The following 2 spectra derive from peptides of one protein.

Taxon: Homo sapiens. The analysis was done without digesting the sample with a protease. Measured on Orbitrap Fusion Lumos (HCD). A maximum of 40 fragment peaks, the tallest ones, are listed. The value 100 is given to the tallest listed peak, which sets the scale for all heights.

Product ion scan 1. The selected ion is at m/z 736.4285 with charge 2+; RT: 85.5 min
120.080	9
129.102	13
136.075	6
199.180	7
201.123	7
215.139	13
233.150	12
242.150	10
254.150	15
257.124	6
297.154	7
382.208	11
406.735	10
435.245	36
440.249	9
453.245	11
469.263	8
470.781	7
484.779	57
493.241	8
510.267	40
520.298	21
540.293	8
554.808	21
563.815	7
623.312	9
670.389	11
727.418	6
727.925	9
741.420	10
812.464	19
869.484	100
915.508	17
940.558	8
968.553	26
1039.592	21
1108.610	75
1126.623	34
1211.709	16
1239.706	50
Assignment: RTALLDAAGVASLLT
Probability correct: 99%
Peak assignments: b9 at 869.484 | b12-H2O at 1108.610 | b10^2+ at 484.779 | b13 at 1239.706 | b9^2+ at 435.245 | b12 at 1126.623 | b10 at 968.553 | b11 at 1039.592 | b12-H2O^2+ at 554.808 | b11^2+ at 520.298 | b8 at 812.464 | a13 at 1211.709 | y2-H2O at 215.139 | y2 at 233.150 | b6 at 670.389 | b7 at 741.420 | b8^2+ at 406.735 | prec-H2O^2+ isotope at 727.925 | a10 at 940.558 | b12^2+ at 563.815 | int. SL at 201.123 | prec-H2O^2+ at 727.418

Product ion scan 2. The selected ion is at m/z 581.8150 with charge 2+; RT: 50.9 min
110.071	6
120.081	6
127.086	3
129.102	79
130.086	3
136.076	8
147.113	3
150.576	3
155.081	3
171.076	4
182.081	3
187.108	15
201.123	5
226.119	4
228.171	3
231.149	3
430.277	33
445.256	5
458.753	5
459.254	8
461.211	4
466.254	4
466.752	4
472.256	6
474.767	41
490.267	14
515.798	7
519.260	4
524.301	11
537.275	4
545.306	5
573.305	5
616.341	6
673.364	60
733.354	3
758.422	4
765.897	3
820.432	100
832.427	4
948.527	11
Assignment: DVKFGADARAL
Probability correct: 99%
Peak assignments: y8 at 820.432 | y7 at 673.364 | y9^2+ at 474.767 | y4 at 430.277 | a2 at 187.108 | b4 at 490.267 | y9 at 948.527 | y10^2+ at 524.301 | immonium F at 120.081 | b4-H2O at 472.256 | y6 at 616.341 | y5 at 545.306 | prec-NH3^2+ at 573.305 | y9-NH3^2+ isotope at 466.752 | y9-NH3^2+ at 466.254 | int. VK at 228.171 | b7 at 733.354

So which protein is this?
60 kDa heat shock protein, mitochondrial (HSPD1, P10809).

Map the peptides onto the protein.
DVKFGADARAL (29-39), RTALLDAAGVASLLT (526-540).

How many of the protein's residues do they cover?
Residue count: 26 covered of 573 total (5%).